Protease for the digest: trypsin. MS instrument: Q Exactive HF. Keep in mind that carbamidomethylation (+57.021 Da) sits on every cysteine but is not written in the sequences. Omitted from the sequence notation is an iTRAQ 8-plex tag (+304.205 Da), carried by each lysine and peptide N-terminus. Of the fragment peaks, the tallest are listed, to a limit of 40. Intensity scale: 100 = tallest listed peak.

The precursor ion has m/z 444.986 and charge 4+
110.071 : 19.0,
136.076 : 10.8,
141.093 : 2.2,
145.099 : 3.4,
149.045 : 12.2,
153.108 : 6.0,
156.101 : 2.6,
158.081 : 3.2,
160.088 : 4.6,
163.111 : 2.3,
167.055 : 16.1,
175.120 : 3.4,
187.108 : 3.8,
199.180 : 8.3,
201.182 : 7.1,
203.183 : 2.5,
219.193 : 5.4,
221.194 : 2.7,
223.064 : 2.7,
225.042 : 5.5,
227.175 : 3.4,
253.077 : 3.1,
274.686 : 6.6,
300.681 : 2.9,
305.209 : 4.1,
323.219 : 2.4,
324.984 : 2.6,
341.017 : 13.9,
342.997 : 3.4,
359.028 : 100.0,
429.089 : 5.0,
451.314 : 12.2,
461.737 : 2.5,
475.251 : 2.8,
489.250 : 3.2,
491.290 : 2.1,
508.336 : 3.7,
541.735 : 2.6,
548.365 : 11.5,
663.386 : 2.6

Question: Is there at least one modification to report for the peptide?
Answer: No, none to report.

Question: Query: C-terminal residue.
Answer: Lysine (K).

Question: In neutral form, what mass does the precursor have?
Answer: (m/z − 1.00728) × 4 = 1775.915 Da.

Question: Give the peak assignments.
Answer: 451.31 y1 +K | 508.34 y2 +G | 491.29 b1 +W | 489.25 b5(2+) | 110.07 H immonium | 136.08 Y immonium

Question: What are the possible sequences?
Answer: WHPDHYEGK
Probability: 98%